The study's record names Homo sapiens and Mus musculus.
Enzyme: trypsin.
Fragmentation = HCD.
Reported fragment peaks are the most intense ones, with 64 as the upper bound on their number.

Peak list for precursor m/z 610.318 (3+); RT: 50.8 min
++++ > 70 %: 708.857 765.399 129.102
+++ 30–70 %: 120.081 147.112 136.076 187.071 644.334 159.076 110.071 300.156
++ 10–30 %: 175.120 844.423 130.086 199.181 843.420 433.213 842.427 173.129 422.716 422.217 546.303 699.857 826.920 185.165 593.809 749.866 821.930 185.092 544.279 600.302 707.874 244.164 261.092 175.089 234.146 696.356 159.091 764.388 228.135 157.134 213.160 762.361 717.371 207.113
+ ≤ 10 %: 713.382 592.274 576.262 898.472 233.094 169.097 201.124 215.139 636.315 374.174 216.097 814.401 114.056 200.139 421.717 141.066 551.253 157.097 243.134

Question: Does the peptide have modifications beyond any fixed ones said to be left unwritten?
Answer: Negative.

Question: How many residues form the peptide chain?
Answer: Its length is 16 residues.

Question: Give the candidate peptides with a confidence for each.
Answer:
* DALLETVNRLQGENEK	very strong

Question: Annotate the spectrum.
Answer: 129.102 y(1)-H2O; 130.086 y(1)-NH3; 147.112 y(1); 159.076 a(2); 187.071 b(2); 300.156 b(3); 544.279 y(9)^2; 576.262 y(5); 593.809 y(10)^2; 644.334 y(11)^2; 699.857 y(12)-H2O^2; 708.857 y(12)^2; 765.399 y(13)^2